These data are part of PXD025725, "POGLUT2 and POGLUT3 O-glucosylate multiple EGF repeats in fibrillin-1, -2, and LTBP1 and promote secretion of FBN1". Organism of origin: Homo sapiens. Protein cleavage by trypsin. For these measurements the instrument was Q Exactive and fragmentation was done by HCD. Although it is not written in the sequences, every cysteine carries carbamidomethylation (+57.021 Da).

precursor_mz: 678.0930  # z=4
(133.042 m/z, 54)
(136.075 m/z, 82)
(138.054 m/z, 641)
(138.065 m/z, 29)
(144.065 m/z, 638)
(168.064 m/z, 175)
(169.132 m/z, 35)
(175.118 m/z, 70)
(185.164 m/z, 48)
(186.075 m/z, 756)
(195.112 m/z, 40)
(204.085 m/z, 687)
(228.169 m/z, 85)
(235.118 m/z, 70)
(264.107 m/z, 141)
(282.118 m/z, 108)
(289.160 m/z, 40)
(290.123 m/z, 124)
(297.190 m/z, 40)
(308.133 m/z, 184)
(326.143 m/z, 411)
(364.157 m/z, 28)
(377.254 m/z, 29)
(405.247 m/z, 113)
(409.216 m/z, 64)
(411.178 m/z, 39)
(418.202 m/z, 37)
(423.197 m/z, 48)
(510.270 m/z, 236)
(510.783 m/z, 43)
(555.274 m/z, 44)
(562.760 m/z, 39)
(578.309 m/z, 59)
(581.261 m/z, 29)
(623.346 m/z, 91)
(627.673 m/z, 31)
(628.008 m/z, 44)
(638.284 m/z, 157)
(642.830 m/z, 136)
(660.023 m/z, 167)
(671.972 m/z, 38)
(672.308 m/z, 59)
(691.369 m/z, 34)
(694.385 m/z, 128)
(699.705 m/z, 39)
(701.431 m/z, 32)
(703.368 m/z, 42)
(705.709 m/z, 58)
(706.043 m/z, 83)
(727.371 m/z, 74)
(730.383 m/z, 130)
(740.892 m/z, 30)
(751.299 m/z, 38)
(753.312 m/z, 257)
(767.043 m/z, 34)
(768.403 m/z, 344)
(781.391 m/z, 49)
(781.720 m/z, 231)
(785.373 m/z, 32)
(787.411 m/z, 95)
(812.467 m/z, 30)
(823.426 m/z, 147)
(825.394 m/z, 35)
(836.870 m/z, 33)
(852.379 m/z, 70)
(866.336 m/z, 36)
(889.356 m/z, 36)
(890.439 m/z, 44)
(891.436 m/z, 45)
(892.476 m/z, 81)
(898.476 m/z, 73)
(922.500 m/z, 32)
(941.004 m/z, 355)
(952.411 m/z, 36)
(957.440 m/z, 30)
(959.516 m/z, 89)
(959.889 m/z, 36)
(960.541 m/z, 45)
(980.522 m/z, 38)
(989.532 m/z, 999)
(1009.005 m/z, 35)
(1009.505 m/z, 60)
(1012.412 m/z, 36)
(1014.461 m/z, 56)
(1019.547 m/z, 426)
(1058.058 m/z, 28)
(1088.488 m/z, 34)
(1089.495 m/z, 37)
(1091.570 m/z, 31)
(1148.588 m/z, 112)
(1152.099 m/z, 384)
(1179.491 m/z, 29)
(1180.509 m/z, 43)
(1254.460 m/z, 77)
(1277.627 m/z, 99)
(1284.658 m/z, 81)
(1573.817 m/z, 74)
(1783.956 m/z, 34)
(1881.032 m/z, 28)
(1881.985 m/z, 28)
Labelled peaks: y1 (175.118); y3 (409.216); y4 (510.270); y5 (623.346); y6 (694.385); y7 (823.426); y8 (922.500); y9 (1019.547); y10 (1148.588); y11 (1277.627); y12^2 (703.368); y14 (1573.817); y14^2 (787.411); y16 (1783.956); y16^2 (892.476); y17^2 (941.004); y17^3 (627.673); y18^2 (989.532); y18^3 (660.023); y19^2 (1058.058); y19^3 (705.709); b3 (326.143); b4 (423.197); b7 (730.383); b9 (898.476); b11^2 (578.309); b12 (1284.658); b12^2 (642.830); b14^2 (740.892); y18-H2O^2 (980.522); b3-H2O (308.133); oxonium HexNAc fragment (138.054); oxonium HexNAc fragment (144.065); oxonium HexNAc-2H2O (168.064); oxonium HexNAc-H2O (186.075); oxonium HexNAc (204.085); Y0^3 (768.403); Y0^2 (1152.099); int PP (195.112); int HP (235.118); int PAK (297.190); int PPPL (405.247); int PAKEE (555.274); y17^3 13C (628.008); y19^3 13C (706.043)
ID: STHPPPLPAKEEPVEALTFSR + O-linked sugar of composition HexNAc2 (+406.159 Da) (site open) (prob. 90%)